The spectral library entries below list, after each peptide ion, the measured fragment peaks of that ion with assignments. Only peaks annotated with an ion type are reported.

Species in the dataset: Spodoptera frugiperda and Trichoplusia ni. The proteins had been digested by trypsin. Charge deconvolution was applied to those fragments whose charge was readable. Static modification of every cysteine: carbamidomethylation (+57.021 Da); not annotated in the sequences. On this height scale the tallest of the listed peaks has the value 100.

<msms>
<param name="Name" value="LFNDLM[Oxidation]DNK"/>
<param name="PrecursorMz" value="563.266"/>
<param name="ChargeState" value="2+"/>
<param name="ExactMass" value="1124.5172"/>
<mz>120.081 233.165 261.157 129.102 801.373 865.371 147.113 523.217 343.161 376.187 459.221 636.302 572.304 130.086 230.077 948.442 751.327 687.330 377.146 244.130 848.341 262.119 263.070 1012.437</mz>
<y>100 53 26 24 19 14 10 9 8 8 8 8 7 6 6 6 6 6 5 4 4 4 3 3</y>
<label>"imm. F" "a2" "b2" "y1-H2O" "y7-CH4SO" "b7" "y1" "y4" "internal-NDL" "y3" "y4-CH4SO" "y5" "y5-CH4SO" "y1-NH3" "internal-ND" "y8-CH4SO" "y6" "y6-CH4SO" "internal-FND" "y2-NH3" "b7-NH3" "internal-FN" "internal-M[Oxidation]D" "y8"</label>
</msms>
Confidence: 99%